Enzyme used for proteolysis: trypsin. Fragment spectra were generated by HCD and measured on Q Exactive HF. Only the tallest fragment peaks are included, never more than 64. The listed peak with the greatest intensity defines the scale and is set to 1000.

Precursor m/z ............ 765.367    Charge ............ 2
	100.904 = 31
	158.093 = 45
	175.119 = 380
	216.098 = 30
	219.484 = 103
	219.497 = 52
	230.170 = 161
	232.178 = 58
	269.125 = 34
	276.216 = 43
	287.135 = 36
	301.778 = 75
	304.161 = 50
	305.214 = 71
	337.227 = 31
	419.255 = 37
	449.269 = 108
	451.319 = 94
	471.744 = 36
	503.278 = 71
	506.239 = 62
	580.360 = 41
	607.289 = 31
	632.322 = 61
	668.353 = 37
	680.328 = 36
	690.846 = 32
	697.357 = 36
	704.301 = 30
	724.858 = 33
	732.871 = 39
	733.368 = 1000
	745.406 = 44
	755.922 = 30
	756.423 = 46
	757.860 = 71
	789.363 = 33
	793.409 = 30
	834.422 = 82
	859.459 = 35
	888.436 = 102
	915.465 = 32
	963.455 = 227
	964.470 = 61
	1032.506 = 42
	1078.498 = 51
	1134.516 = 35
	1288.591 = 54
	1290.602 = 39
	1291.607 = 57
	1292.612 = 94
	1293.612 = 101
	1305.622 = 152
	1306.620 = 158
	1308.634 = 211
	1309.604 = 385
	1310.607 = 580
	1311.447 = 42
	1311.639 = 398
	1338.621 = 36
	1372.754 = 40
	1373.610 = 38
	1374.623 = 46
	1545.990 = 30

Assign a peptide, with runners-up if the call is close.
  [TMTpro]-M[Oxidation]DEINTAMER | 0.99

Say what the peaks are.
733.368 parent-CH4SO++, 175.119 y1, 963.455 y8, 834.422 y7, 305.214 cleaved tag, 503.278 b2-CH4SO, 506.239 y4, 632.322 b3-CH4SO, 1078.498 y9, 304.161 y2, 158.093 y1-NH3, 745.406 b4-CH4SO, 287.135 y2-NH3, 607.289 y5, 704.301 y6-NH3

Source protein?
Probable cinnamyl alcohol dehydrogenase 9 (CAD9, P42734), residues 330 to 339 (not unique: other genes encoding it, 1).

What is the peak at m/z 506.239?
m/z 506.239 represents y4, namely the last 4 residues (AMER), charge 1+.